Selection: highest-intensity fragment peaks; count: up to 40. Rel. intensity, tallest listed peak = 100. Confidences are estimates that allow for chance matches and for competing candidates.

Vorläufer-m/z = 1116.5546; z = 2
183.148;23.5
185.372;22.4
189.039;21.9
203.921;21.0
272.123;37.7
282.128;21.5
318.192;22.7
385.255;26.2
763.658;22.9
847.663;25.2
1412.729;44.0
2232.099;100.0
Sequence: [+42.0106]-SAASSTTTAMQQQQQQKPIR
Estimated confidence: 0.60
Fragment assignments:
272.12: b(3)
385.26: y(3)
1412.73: y(11)
2232.10: precursor

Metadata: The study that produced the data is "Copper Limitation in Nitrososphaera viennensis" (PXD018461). Sample source (organism): Nitrososphaera viennensis EN76. Digested with trypsin. Which instrument? Q Exactive Plus. Note that fragments of known charge are reported as if singly charged.